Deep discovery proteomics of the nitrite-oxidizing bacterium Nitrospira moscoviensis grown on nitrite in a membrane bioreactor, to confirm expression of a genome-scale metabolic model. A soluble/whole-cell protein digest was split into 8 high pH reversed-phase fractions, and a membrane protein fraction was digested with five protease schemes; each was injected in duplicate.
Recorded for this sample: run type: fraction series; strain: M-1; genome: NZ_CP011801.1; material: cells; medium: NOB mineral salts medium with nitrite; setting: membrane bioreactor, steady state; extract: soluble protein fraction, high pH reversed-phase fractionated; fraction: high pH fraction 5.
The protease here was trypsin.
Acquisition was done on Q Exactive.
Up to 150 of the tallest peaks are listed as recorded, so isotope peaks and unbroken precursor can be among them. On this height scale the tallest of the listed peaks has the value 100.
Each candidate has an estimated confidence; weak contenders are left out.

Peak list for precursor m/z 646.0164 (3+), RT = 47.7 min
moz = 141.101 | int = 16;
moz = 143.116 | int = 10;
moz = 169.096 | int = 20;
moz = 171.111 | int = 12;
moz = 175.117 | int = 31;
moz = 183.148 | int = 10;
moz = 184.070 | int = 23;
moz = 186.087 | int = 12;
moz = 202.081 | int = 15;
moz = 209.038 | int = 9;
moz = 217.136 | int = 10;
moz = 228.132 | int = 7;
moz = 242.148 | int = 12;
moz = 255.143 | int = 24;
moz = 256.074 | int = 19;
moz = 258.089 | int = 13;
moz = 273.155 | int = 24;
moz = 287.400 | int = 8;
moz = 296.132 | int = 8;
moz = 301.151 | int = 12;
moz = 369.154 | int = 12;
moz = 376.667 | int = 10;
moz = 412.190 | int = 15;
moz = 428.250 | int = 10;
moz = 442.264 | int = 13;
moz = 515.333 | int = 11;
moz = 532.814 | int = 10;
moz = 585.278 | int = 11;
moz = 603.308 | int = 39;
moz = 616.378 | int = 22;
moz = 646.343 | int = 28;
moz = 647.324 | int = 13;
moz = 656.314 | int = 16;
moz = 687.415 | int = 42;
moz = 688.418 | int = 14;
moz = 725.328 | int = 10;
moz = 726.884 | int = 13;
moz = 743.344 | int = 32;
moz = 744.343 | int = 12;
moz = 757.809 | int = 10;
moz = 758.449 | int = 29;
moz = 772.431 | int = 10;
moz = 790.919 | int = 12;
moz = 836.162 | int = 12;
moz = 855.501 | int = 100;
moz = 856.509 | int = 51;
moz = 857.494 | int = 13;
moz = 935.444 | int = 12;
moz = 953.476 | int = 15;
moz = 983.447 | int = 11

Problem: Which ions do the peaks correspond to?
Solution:
mz,ion
141.101,internal-PA-CO
169.096,internal-PA
175.117,y1
186.087,b2
242.148,internal-LQ
296.132,internal-HAS
301.151,internal-AATG
412.190,b8-NH3²⁺
428.250,y9²⁺
515.333,y5
585.278,b5
616.378,y6
656.314,b6
687.415,y7
688.418,y7 isotope
725.328,b7-H2O
743.344,b7
744.343,b7 isotope
758.449,y8
855.501,y9
856.509,y9 isotope
953.476,b9

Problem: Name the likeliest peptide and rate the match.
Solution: GQYVHASPLQPAATGAIVR
Conf.: 99%